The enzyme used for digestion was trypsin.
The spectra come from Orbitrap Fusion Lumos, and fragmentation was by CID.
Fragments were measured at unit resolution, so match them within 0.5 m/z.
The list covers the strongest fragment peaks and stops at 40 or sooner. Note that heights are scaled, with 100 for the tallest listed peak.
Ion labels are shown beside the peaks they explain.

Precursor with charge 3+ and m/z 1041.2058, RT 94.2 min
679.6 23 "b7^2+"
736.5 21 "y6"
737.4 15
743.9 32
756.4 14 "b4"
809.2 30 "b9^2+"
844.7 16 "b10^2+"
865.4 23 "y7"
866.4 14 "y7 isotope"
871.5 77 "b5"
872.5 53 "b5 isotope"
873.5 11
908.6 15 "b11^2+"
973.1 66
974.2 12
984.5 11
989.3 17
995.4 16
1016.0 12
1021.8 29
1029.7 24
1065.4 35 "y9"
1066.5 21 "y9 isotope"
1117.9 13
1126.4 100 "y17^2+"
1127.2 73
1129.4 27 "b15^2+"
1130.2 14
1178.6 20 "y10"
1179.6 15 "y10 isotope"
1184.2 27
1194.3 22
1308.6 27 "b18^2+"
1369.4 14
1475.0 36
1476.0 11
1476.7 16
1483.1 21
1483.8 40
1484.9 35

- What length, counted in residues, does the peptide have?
  It has 22 residues.

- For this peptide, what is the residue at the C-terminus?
  Arginine [R].

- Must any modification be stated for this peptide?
  Yes, record a TMT 6/10/11-plex tag on the N-terminus and a TMT 6/10/11-plex tag on K6.

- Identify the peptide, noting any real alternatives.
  {"(tmt)-RLQEDK(tmt)EQMAQQLAEETQGFQR": "very strong, 99%"}

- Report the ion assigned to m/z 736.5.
  m/z 736.5 is identified as y6, representing the last 6 residues (TQGFQR), charge 1+.

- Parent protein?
  Plectin (PLEC, Q15149), residues 2482 to 2503.

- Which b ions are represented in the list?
  b4, b5, b7, b9, b10, b11, b15 and b18.

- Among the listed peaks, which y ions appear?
  y6, y7, y9, y10 and y17.